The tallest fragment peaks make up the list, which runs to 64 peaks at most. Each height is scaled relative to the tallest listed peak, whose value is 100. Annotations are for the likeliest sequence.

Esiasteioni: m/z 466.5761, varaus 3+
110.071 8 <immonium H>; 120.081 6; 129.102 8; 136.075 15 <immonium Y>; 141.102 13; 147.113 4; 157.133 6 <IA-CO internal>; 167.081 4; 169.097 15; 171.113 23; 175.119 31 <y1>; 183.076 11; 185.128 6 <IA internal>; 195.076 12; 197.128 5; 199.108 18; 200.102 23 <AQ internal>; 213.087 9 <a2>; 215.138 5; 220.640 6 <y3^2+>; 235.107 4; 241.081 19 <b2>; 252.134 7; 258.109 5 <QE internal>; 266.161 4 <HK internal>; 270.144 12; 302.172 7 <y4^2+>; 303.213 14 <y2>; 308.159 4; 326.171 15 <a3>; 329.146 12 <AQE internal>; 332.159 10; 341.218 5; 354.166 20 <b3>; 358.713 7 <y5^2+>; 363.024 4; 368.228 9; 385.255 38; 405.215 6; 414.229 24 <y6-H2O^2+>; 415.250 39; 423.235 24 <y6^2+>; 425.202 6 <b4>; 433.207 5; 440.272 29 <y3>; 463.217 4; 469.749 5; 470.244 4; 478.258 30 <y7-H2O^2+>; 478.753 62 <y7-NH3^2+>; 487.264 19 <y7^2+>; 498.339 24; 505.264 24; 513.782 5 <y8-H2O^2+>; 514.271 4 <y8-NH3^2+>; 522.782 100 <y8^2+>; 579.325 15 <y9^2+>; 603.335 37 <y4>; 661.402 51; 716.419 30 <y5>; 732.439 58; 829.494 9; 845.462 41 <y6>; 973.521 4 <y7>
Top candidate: [Gln->pyro-Glu]-QEIAQELYHKR
Reliability: very high
Modified residues: cyclisation to pyroglutamate on the N-terminus
Molecular formula: C62H96N18O19
Mass error: -2.5 ppm
Explained intensity: 59%

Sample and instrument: Organism: Homo sapiens. The experiment used HCD for fragmentation.